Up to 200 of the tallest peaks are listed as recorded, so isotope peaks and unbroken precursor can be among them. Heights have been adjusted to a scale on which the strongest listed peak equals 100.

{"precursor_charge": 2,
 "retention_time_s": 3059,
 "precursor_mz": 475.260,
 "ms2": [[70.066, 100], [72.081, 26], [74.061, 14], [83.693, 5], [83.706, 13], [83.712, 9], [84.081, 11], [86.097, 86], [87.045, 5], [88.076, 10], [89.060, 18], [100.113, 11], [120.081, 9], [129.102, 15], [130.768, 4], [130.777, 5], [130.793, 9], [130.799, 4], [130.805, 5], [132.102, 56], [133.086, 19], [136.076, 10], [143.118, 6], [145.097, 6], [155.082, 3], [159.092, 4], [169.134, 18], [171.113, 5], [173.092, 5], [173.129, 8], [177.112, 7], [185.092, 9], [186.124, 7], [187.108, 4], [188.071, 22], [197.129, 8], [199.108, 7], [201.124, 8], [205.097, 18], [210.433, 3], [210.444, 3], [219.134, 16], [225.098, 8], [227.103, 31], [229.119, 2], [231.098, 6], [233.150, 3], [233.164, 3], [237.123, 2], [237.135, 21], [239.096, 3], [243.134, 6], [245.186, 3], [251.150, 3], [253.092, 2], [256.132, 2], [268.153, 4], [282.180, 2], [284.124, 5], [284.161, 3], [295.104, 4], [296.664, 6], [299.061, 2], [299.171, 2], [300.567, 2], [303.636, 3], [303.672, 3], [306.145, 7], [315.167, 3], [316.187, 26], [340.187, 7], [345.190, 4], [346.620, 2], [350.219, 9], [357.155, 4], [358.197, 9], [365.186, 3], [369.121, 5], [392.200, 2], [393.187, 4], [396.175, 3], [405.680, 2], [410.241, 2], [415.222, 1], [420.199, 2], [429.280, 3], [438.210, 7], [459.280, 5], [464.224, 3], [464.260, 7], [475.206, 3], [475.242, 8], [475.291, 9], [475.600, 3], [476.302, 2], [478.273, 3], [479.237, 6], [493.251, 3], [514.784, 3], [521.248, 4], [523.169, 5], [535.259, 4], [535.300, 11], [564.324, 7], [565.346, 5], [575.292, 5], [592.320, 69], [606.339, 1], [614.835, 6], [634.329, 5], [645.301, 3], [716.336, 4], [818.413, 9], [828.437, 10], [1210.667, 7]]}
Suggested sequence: VHINAGPEI, confident
Monoisotopic mass: 948.5029 Da; Explained intensity: 47%; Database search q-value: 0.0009; Neutral mass: 948.505 Da
Ions assigned: 132.102: y1 | 358.197: y3 | 415.222: y4 | 237.135: b2 | 350.219: b3 | 464.260: b4 | 535.300: b5 | 268.153: b5²⁺ | 592.320: b6 | 296.664: b6²⁺ | 345.190: b7²⁺ | 818.413: b8 | 243.134: y2-H2O | 340.187: y3-H2O | 575.292: b6-NH3 | 564.324: a6 | 155.082: internal-GP | 199.108: internal-PE-CO | 227.103: internal-PE | 251.150: internal-HI | 284.124: internal-GPE | 299.171: internal-INA | 70.066: immonium P | 72.081: immonium V | 86.097: immonium L/I

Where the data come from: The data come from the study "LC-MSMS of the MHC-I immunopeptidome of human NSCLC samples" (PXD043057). In terms of species, the sample is from Homo sapiens. The sample: material: lung tumor tissue; clinical group: non-small cell lung carcinoma; extract: MHC class I immunoprecipitation (W6/32), eluted peptides. Digestion protocol: none (no protease). Acquired on orbitrap.